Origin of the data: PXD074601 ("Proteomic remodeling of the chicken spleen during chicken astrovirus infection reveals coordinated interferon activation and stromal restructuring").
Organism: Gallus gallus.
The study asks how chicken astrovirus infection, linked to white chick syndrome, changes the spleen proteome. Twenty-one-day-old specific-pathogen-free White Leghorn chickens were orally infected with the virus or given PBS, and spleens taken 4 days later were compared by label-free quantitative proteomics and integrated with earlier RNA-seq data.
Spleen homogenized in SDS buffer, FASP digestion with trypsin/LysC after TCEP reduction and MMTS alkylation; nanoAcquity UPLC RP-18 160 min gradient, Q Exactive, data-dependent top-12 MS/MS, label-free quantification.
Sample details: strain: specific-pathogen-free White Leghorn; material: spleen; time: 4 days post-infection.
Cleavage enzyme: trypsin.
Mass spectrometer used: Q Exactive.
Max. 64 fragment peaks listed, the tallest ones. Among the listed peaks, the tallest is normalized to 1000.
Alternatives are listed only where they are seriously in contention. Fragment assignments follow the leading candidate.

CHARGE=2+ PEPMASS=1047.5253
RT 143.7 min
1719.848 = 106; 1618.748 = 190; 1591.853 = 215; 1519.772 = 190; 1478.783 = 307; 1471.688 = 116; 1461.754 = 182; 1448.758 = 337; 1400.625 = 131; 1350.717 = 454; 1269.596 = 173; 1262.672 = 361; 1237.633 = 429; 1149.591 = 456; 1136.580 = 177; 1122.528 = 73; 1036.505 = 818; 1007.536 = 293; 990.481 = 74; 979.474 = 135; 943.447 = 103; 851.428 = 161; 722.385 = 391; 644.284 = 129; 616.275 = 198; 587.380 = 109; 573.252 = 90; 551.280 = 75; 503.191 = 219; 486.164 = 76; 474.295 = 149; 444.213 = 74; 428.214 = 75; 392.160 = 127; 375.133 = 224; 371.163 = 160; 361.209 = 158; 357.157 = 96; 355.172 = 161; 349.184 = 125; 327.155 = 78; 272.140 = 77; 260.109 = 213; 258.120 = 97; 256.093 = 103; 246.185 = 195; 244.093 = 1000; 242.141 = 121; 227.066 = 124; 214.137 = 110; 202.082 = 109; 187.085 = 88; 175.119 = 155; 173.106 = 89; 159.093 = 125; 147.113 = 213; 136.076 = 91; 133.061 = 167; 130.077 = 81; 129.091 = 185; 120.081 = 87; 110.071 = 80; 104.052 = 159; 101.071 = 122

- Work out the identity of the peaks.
    147.113 y1
  246.185 y2
  361.209 y3
  474.295 y4
  587.380 y5
  1007.536 y8
  1136.580 y9
  1237.633 y10
  1350.717 y11
  1478.783 y12
  1591.853 y13
  244.093 b2
  375.133 b3
  503.191 b4
  616.275 b5
  1461.754 y12-NH3
  227.066 b2-NH3
  486.164 b4-NH3
  260.109 internal QM
  101.071 Imm-Q
  104.052 Imm-M
  136.076 Imm-Y

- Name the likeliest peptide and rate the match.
    DQMQLQLTEYQELLDVK - very high